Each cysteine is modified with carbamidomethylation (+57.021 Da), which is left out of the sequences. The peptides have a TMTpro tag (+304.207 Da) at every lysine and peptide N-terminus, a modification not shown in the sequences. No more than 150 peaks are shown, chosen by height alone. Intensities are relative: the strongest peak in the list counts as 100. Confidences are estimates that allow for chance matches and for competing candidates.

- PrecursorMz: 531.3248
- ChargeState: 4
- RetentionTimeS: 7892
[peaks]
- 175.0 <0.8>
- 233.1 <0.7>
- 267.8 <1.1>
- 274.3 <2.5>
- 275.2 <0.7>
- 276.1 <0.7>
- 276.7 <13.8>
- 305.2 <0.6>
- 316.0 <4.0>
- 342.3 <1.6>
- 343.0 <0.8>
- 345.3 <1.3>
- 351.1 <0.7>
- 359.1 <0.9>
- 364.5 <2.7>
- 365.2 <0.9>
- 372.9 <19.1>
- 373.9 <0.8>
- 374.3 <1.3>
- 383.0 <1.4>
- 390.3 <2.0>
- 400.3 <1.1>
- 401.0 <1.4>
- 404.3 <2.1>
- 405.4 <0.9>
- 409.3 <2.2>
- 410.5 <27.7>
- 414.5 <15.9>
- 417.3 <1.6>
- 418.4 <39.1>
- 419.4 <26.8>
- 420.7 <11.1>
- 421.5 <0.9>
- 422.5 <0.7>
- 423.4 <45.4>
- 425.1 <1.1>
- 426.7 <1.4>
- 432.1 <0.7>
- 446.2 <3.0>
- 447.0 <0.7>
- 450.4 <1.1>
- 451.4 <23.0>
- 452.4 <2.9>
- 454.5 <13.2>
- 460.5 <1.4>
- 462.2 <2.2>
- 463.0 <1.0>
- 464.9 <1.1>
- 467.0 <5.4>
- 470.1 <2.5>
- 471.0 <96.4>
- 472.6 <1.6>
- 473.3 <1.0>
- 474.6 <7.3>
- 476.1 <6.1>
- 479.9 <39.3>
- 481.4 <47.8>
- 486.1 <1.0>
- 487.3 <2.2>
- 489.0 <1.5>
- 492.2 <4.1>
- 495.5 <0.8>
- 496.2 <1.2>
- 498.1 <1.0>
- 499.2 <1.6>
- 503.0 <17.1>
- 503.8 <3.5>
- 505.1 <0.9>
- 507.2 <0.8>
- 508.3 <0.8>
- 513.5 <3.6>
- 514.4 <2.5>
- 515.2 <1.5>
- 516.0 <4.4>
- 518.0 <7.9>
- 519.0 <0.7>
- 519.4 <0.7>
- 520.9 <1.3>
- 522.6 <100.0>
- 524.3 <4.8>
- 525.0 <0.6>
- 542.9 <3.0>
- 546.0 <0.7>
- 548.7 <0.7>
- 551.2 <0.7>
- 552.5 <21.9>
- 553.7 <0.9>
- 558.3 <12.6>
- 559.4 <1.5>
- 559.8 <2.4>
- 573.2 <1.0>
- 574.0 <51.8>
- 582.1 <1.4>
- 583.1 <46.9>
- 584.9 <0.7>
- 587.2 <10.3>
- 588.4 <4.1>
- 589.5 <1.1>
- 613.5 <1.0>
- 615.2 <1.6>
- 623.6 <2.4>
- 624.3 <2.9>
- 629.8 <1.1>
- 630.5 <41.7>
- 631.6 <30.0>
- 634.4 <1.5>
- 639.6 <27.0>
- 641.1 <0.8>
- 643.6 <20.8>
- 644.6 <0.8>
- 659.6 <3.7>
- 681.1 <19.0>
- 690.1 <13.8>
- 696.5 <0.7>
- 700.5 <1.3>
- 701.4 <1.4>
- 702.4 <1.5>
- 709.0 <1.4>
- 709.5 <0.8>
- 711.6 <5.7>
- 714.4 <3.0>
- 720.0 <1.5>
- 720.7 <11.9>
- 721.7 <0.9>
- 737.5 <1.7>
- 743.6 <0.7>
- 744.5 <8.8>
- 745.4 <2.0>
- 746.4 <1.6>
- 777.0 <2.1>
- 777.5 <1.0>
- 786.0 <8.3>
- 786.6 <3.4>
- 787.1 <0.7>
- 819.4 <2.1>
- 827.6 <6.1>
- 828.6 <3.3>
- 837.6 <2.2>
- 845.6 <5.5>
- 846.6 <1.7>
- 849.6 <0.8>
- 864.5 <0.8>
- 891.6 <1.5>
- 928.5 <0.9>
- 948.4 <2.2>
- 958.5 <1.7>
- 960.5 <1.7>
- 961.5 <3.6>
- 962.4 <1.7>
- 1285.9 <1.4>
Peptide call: VLNLTLVDLPGMTK (prob. 99%)
Chemical formula: C84[13C]14H170N18[15N]4O26S | Intensity explained: 42% | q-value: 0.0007 | Protein's organism: Mus musculus | Peptide ends: one end was not made by the enzyme | Order not fixed by the main ion series: L2-L4, V7-D8, P10-G11
Peaks accounted for:
- y8-H2O 2+, 574.0
- y8 2+, 583.1
- b5 2+, 423.4
- y9-H2O 2+, 630.5
- b6 2+, 479.9
- y9 2+, 639.6
- y1, 451.4
- y2, 552.5
- b9 2+, 643.6
- b4 2+, 372.9
- y10-H2O 2+, 681.1
- y10 2+, 690.1
- y2 2+, 276.7
- b11 2+, 720.7
- b8 2+, 587.2
- b4, 744.5
- b12 2+, 786.0
- y6 2+, 476.1
- b11-H2O 2+, 711.6
- b5, 845.6
- y1 isotope, 452.4
- y5, 837.6
- b1, 404.3
- b12-H2O 2+, 777.0
- b4 isotope, 745.4
- b5 isotope, 846.6

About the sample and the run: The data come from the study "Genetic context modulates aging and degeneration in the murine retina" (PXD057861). Organism(s): Mus musculus. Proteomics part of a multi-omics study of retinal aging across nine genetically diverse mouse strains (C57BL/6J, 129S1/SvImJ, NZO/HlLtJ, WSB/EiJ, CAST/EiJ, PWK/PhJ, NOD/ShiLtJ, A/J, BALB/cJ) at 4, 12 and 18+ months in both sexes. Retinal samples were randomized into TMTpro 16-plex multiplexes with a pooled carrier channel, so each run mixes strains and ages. For digestion, trypsin was used. Mass spectrometer Orbitrap Eclipse, fragmentation CID. Fragments were measured at unit resolution, so match them within 0.5 m/z.